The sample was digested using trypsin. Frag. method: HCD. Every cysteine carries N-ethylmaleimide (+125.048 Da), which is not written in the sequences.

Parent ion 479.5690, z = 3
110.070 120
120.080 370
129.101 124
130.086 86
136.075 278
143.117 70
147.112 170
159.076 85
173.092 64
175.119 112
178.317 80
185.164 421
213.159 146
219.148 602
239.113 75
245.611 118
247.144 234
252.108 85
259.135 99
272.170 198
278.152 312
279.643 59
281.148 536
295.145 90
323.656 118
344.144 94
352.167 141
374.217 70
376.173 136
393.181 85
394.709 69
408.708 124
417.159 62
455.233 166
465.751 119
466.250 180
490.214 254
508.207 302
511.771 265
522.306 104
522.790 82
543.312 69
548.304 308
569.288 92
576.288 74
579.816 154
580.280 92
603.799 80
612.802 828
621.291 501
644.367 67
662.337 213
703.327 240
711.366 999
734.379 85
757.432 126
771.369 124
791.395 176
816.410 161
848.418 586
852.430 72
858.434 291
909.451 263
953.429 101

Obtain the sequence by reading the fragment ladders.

The neutral mass is 1435.685 Da for the 3+ precursor at m/z 479.5690.

With water plus a proton (19.018) as the starting point, the y ladder from the C-terminus reads:
y1 147.112: +128.094 = K
y2 278.152: +131.040 = M
y3 393.181: +115.029 = D
y4 508.207: +115.026 = D
y5 621.291: +113.084 = L/I
y6 734.379: +113.088 = L/I
y7 791.395: +57.016 = G
y8 848.418: +57.023 = G
Gap between the last y ion and the whole peptide (MH+): 588.27 = a gap that this step does not resolve

From a start of one proton (1.007), the b ions read from the N-terminal end:
b2 239.113: +238.106 = a gap consistent with H + T
b3 376.173: +137.060 = H
b4 490.214: +114.041 = N
b? 703.327: +213.113 = a gap consistent with G + R, or N + V
b? 816.410: +113.083 = L/I

The complement of y 848.418 lies 99.07 from b 490.214: V

Together the steps give [238.106 Da]HNVGGLLDDMK, with each open stretch written as its mass. L = Leu or Ile.

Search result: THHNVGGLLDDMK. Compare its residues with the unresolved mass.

TH weighs 238.107, for the gap of 238.106.
The peptide's calculated mass is 1435.688 Da.

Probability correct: 99%
Peak labels:
  110.070 imm H
  129.101 y1-H2O
  130.086 y1-NH3
  147.112 y1
  239.113 b2
  245.611 b4++
  278.152 y2
  295.145 b5++
  323.656 b6++
  344.144 internal LDD
  352.167 b7++
  376.173 b3
  393.181 y3
  408.708 b8++
  490.214 b4
  508.207 y4
  580.280 b11++
  621.291 y5
  703.327 b7
  734.379 y6
  791.395 y7
  816.410 b8
  848.418 y8